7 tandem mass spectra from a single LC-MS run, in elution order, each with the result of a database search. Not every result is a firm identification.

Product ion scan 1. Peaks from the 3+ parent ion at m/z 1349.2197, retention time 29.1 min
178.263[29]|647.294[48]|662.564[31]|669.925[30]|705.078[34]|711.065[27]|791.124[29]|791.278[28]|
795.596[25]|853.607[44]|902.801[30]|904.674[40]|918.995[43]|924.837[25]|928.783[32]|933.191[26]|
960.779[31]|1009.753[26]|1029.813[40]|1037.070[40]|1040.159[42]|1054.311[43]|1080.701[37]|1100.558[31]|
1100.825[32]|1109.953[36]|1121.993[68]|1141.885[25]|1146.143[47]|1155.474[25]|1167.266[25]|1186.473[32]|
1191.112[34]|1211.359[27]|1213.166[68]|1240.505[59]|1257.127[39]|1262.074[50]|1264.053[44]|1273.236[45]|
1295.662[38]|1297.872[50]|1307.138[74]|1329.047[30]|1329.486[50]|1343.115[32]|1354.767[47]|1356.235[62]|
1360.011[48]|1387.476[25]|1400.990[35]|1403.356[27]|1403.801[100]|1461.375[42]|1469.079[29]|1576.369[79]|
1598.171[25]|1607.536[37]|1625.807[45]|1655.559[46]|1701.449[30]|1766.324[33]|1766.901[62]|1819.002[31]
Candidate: unknown

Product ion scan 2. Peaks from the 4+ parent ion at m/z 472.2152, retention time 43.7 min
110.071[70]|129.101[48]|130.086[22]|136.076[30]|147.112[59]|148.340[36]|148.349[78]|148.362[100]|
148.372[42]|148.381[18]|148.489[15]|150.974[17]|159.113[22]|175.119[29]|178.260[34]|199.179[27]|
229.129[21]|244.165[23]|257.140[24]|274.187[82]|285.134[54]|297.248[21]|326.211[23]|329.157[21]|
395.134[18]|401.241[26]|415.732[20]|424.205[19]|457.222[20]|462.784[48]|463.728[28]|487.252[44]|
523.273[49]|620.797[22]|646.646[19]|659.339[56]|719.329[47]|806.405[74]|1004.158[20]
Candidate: no reliable match

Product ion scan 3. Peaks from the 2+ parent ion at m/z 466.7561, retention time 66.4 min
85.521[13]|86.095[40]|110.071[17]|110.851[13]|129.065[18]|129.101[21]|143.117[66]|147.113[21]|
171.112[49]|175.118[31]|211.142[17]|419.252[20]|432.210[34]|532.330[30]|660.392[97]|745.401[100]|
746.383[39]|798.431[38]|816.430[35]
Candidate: unidentified

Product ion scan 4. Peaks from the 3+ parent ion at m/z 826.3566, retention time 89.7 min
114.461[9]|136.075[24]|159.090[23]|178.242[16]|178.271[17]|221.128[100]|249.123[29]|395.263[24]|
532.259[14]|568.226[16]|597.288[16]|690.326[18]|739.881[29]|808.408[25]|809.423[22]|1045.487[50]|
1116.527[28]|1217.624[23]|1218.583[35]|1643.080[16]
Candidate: TFYDGDDPYWTAPDVHYDATK (prob. 60%)
Ion assignments:
597.288: y5
1045.487: y9
1116.527: y10
249.123: b2
221.128: a2
136.075: Y immonium
159.090: W immonium

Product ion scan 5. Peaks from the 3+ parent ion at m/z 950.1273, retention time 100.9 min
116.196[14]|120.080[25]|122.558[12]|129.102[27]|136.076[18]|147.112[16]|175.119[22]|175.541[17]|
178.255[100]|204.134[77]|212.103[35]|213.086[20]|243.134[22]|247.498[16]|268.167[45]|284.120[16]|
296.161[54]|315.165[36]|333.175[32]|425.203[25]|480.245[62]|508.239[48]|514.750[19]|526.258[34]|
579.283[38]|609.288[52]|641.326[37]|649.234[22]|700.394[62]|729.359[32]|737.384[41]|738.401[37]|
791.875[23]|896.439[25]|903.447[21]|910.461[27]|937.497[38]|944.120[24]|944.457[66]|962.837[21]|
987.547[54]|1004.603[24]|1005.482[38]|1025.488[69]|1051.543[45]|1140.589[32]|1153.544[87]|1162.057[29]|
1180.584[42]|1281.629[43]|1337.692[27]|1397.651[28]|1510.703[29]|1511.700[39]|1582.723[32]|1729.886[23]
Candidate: no peptide assigned

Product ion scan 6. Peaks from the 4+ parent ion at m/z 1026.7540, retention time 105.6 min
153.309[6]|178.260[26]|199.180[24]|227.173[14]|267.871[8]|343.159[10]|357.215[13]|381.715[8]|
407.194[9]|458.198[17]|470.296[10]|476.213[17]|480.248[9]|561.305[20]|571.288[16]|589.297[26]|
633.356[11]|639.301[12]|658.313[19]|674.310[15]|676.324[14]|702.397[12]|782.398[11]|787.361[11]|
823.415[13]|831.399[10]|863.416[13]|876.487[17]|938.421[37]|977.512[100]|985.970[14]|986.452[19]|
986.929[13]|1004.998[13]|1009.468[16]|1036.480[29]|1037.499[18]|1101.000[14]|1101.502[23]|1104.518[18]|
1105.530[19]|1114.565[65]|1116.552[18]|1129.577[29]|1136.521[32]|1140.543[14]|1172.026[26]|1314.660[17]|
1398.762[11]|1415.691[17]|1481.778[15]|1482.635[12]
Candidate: IISGVYSGVTTVELDNLAAETC[+71.0371]AYM[+15.9949]TTVHPDYATLAAR (prob. 90%)
Ion assignments:
1114.565: y10
1314.660: y12
863.416: y15(2+)
985.970: y17(2+)
1036.480: y18(2+)
1101.000: y19(2+)
1136.521: y20(2+)
1172.026: y21(2+)
1009.468: y27(3+)
227.173: b2
470.296: b5
633.356: b6
876.487: b9
977.512: b10
480.248: y9-H2O(2+)
1104.518: y20-CH4SO(2+)
199.180: a2
343.159: internal-LDN
357.215: internal-ISGV
407.194: internal-SGVY
1101.502: y19(2+)+i

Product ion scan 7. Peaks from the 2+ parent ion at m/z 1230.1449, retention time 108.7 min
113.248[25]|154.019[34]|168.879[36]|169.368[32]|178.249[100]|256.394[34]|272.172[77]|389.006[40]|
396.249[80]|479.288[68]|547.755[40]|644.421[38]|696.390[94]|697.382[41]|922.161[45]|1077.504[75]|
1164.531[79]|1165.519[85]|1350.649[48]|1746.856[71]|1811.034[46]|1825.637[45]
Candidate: unidentified

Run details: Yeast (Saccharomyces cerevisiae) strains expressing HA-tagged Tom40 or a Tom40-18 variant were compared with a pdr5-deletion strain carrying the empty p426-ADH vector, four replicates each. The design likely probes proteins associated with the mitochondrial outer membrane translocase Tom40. Sample conditions: organism: Saccharomyces cerevisiae. Digestion protease: trypsin. Which fragmentation method? HCD.